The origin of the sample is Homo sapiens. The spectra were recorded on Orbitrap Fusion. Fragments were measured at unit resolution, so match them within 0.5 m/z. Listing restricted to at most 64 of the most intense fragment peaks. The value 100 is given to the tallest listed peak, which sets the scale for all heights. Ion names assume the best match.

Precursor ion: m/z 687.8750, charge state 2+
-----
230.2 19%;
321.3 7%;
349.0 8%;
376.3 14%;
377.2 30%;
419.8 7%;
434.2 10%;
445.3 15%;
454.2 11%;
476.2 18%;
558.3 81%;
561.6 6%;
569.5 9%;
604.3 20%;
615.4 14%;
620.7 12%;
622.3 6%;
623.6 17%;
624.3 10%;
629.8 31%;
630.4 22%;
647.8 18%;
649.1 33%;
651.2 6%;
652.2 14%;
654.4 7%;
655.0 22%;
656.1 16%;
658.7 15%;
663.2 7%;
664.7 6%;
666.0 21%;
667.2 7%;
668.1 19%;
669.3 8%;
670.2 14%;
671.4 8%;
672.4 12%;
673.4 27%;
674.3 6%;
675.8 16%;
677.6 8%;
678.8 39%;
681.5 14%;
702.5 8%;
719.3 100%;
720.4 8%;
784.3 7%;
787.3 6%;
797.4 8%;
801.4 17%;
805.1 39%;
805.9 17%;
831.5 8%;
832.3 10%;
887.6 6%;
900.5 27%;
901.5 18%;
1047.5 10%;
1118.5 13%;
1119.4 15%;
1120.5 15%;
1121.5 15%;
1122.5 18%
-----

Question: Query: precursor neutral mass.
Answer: The expression (m/z − 1.00728) × 2 evaluates to 1373.735 Da.

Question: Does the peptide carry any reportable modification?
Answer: Yes. On the peptide: a TMT 6/10/11-plex tag on the N-terminus, phosphorylation on S6 and a TMT 6/10/11-plex tag on K7.

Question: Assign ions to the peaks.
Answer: 349.0 a1, 376.3 y1, 377.2 b1, 445.3 y2-H3PO4, 476.2 b2, 558.3 y3-H3PO4, 604.3 b3, 673.4 y4-H3PO4, 674.3 y4-H3PO4 iso1, 678.8 p-H2O^2, 719.3 b4, 720.4 b4 iso1, 801.4 y5-H3PO4, 832.3 b5, 900.5 y6-H3PO4

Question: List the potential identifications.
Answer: [TMT6plex]-FVQDLS[Phospho]K[TMT6plex]
Posterior probability: 99%

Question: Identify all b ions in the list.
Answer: b1, b2, b3, b4 and b5.

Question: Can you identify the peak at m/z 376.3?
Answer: mz=376.3; ion=y1; description=the last residue (K), charge 1+